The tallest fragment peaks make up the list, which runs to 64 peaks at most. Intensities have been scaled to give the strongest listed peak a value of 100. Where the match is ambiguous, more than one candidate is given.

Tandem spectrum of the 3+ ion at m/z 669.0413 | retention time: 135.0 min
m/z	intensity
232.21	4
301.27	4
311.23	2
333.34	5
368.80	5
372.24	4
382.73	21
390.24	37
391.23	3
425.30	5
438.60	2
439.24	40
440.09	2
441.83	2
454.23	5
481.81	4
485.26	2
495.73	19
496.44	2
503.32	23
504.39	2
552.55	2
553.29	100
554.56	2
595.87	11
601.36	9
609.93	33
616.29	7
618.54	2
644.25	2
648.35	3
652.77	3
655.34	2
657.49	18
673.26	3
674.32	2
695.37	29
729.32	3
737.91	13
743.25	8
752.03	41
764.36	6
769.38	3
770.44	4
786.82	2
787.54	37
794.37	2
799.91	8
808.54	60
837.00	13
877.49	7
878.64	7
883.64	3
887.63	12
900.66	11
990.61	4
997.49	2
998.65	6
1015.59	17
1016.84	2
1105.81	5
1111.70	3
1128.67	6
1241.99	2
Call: (tmt)-SHFYLLDINGLLGTGR
Estimated probability: 0.99
Precursor mass error: +1.3 ppm
Backbone bonds with an ion: 12 of 15
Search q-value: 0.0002
From protein: Malic enzyme (PAPYR_8487, A0ABQ8UD51)
Residues: 262-277
Protein's organism: Paratrimastix pyriformis
Matched peaks: 232.21 y2; 301.27 b3++; 333.34 y3; 372.24 y4-H2O; 382.73 b4++; 390.24 y4; 391.23 y4 iso1; 439.24 b5++; 454.23 b2; 495.73 b6++; 503.32 y5; 504.39 y5 iso1; 553.29 b7++; 601.36 b3; 609.93 b8++; 616.29 y6; 655.34 y7-H2O; 695.37 b10++; 752.03 b11++; 764.36 b4; 770.44 y8-NH3; 787.54 y8; 808.54 b12++; 837.00 b13++; 877.49 b5; 878.64 b14-H2O++; 887.63 b14++; 900.66 y9; 990.61 b6; 1015.59 y10; 1128.67 y11

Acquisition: Species sampled: Paratrimastix pyriformis. Experimental condition: material: cells; tmt channels: differential centrifugation subcellular fractions (LOPIT). Peptides were generated by digestion with trypsin. Peptides were fragmented with CID and the spectra were recorded on Orbitrap Fusion. Fragment m/z values are accurate only to about 0.5.